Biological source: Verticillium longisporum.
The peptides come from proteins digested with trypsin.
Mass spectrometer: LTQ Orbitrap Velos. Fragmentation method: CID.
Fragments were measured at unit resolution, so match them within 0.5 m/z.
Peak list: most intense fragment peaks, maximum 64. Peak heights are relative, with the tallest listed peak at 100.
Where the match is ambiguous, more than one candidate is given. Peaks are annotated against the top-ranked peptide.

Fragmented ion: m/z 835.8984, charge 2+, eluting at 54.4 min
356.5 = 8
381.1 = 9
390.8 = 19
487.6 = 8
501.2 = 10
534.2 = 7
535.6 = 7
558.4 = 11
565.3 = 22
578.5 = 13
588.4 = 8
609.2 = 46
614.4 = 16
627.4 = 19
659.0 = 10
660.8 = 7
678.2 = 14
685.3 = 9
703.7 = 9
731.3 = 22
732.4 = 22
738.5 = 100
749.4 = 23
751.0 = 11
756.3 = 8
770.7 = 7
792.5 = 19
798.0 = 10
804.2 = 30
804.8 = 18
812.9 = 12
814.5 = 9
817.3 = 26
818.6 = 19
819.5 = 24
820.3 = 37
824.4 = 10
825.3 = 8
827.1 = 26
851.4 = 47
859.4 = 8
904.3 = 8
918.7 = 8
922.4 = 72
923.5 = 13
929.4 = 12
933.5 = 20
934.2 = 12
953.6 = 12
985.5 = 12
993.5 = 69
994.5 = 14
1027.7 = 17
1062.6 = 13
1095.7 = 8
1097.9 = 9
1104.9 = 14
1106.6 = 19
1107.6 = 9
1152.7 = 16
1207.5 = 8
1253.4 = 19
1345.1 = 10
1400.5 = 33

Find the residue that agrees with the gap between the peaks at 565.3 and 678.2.
The match is leucine or isoleucine (L/I): gap 112.9, residue mass 113.1.

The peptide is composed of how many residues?
15 residues long.

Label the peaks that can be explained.
y4 at 609.2, y5 +E at 738.5, y6 +L at 851.4, y7 +A at 922.4, y8 +A at 993.5, y9 +L at 1106.6, y10 +M[+15.9949] at 1253.4, y10++ at 627.4, y11 +F at 1400.5, b6 at 565.3, b7 +L at 678.2, b8 +A at 749.4, b9 +A at 820.3, b10 +L at 933.5, b11 +E at 1062.6, y7-H2O at 904.3, b8-H2O at 731.3, precursor-H2O++ at 827.1, y7 M+1 at 923.5, y8 M+1 at 994.5, y9 M+1 at 1107.6

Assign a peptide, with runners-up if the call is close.
GGGVFM[+15.9949]LAALEW[+31.9898]ESR
Assignment confidence: 85%
Alternatives: another sequence or form [15%]

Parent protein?
DUF8004 domain-containing protein (BN1723_001338, A0A0G4NP20), residues 1364 to 1378; number of other genes with the same peptide: 5.

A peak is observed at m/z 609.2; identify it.
Assignment for m/z 609.2: y4, i.e. the last 4 residues (WESR), charge 1+.

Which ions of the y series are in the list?
y4, y5, y6, y7, y8, y9, y10 and y11.